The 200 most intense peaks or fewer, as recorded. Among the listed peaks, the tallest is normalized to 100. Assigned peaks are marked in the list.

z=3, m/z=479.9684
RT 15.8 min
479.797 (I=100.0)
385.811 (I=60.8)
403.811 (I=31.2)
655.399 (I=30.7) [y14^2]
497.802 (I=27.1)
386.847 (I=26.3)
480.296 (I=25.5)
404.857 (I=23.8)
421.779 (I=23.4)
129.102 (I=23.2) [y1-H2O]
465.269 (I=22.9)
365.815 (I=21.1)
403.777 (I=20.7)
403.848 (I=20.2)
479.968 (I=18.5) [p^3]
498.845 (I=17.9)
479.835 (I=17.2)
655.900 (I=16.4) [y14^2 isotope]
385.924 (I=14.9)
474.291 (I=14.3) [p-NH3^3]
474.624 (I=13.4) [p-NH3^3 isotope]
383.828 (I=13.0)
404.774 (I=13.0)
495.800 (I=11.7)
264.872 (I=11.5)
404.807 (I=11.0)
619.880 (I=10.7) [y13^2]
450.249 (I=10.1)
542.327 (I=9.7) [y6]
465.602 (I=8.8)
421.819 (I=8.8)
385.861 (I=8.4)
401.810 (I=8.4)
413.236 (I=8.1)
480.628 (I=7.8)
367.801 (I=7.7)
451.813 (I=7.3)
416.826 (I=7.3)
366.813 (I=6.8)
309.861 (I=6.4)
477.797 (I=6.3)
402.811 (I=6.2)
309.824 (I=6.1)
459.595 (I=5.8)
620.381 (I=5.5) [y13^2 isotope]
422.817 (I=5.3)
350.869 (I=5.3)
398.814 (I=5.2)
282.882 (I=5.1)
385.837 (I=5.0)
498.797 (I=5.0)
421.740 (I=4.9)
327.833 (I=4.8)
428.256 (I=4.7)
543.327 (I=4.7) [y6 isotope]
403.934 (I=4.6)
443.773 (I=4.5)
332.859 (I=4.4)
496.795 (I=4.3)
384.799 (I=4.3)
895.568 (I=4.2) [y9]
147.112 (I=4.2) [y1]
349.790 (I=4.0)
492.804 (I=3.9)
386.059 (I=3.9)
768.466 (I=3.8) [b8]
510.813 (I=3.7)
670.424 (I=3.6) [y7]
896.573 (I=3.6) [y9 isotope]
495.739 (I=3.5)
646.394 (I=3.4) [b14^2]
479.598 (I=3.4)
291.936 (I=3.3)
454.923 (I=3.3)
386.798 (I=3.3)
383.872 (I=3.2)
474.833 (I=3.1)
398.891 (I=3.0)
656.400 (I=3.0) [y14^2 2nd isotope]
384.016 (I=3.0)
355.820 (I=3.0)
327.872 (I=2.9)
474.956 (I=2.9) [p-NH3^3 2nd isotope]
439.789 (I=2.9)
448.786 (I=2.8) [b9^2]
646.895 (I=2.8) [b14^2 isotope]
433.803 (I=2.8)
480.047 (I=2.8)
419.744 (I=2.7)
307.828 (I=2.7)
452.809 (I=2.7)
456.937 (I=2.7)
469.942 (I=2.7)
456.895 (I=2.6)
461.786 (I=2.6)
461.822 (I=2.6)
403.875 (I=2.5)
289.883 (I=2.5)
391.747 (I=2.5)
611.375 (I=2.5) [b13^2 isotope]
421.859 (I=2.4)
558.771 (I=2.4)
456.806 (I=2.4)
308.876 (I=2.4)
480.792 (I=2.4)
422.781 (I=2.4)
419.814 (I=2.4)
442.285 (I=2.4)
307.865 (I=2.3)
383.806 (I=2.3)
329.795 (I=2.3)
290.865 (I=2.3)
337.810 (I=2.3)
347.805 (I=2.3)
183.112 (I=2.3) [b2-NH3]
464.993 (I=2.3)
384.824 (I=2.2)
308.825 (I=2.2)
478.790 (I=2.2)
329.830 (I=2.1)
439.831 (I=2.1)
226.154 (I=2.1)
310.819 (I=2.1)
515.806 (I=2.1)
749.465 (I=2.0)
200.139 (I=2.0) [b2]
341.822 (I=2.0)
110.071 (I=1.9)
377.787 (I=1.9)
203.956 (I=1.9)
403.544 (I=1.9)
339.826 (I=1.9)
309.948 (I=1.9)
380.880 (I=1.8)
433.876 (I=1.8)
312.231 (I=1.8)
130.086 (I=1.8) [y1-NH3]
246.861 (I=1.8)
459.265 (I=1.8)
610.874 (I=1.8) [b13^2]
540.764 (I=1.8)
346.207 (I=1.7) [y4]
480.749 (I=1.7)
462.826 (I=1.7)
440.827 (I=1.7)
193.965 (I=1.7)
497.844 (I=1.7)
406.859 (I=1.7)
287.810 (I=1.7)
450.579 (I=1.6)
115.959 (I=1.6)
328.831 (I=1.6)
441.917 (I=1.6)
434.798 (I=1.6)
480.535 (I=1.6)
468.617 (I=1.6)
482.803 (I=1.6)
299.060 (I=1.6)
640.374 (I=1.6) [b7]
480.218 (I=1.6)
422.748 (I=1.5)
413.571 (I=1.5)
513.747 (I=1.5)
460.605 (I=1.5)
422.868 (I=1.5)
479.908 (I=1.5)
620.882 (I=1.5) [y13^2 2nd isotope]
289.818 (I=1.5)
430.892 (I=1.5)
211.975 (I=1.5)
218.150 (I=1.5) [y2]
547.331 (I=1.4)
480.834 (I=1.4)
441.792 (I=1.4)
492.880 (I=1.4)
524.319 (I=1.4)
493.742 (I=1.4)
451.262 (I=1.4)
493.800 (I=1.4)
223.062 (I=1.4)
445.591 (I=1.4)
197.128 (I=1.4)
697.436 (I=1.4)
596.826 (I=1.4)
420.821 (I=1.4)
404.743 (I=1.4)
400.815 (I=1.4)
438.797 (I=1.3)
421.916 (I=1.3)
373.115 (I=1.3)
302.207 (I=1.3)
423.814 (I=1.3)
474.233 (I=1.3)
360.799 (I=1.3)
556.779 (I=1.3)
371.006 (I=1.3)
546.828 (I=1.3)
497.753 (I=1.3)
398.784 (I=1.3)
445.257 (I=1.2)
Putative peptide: KAGGTKPKKPVGAAK
Reliability: fairly high, 90%
Modified residues: none; Elemental formula: C64H116N20O17; Share of listed intensity explained: 17%; Cleavages seen: 9 of 14; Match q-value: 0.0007; Observed mass: 1436.883 Da; Order not shown by the fragments: G3-K6, P10-V11, G12-A13

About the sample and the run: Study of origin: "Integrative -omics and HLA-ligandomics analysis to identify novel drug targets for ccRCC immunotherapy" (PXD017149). This one is from Homo sapiens. Sample details: material: tumor tissue; clinical group: clear cell renal cell carcinoma; extract: HLA class II peptides (Tü39 and L243 immunoprecipitation). Protease digestion: not performed. Instrument = LTQ Orbitrap; fragmentation = HCD.